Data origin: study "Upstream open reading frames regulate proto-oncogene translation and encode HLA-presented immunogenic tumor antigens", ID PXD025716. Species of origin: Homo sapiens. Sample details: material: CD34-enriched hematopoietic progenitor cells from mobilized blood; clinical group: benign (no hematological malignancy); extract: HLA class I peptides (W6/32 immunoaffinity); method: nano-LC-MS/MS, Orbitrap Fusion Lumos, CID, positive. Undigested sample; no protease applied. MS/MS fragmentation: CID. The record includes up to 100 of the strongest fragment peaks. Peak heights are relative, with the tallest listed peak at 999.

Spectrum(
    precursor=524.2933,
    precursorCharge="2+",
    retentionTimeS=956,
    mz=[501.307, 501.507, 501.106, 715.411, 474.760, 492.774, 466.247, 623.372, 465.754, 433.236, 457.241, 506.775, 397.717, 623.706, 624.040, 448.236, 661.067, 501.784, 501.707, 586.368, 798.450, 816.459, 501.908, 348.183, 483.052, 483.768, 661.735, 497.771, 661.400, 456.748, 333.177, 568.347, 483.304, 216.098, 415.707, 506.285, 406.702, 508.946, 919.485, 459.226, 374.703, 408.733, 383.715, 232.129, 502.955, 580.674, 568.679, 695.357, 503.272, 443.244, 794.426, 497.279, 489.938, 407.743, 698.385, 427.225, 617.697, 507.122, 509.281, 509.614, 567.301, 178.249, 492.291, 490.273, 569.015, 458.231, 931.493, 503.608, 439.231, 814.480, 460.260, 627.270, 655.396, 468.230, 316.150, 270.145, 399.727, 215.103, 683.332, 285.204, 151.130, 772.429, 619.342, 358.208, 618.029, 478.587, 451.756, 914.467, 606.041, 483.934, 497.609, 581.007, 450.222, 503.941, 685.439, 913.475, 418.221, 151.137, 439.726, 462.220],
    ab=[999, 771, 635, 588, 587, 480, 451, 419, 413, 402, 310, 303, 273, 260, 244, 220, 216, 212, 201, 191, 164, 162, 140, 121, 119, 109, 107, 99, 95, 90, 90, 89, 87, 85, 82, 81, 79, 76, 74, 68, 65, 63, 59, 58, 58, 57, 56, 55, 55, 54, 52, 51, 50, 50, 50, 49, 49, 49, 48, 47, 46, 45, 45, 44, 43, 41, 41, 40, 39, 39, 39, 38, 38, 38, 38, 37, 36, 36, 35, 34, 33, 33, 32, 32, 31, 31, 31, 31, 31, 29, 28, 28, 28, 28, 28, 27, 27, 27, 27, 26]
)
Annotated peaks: b6 (715.411) | b8 2+ (465.754) | b8-NH3 2+ (457.241) | b5 (586.368) | b7-H2O (798.450) | b7 (816.459) | b8-H2O 2+ (456.748) | y3 (333.177) | y8 (919.485) | b7 2+ (408.733) | y2 (232.129) | b6-NH3 (698.385) | y3-NH3 (316.150) | b7-H2O 2+ (399.727) | y2-NH3 (215.103) | b2 (285.204) | b6 2+ (358.208) | b8-NH3 (913.475) | y4 (462.220)
Putative peptide: KRTSIETNV [firm]
Elemental formula: C43H78N14O16; Theoretical neutral mass: 1046.5720 Da; Precursor error: +0.0 ppm; Explained intensity: 20%; From protein: POU domain, class 2, transcription factor 2 (POU2F2, P09086); Observed mass: 1046.572 Da; Order not shown by the fragments: T3-I5